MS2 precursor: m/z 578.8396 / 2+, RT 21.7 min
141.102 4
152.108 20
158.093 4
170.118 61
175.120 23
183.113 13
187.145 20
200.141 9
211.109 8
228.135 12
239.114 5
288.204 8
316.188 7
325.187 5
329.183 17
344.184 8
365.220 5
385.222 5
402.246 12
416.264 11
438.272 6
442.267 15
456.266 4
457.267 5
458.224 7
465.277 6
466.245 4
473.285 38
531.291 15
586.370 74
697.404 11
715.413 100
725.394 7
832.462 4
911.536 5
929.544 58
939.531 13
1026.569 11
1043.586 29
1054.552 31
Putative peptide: INK(+86.04)ELANIR [highly likely]
PTMs: hydroxyisobutyrylation on K3
Calculated monoisotopic mass: 1155.6612 Da
Mass error: +3.0 ppm
Share of listed intensity explained: 68%
Backbone bonds with an ion: 8 of 8
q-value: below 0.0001
Measured neutral mass: 1155.665 Da
Stretches of unproven order: none
Fragment annotation:
175.12,y1+ +R
288.20,y2+ +I
402.25,y3+ +N
473.29,y4+ +A
586.37,y5+ +L
715.41,y6+ +E
929.54,y7+ +K(+86.04)
465.28,y7++
1043.59,y8+ +N
228.14,b2+ +IN
442.27,b3+ +K(+86.04)
158.09,y1-NH3+
385.22,y3-NH3+
697.40,y6-H2O+
911.54,y7-H2O+
456.27,y7-H2O++
1026.57,y8-NH3+
211.11,b2-NH3+
200.14,a2+
316.19,K(+86.04)E-CO internal
329.18,NK(+86.04) internal
344.18,K(+86.04)E internal
457.27,K(+86.04)EL internal
458.22,NK(+86.04)E internal

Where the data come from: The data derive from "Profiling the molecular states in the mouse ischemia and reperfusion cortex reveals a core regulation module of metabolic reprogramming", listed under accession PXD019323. Taxonomy: Mus musculus. Peptides were produced with trypsin as the protease. Instrument: Q Exactive Plus (fragmentation by HCD).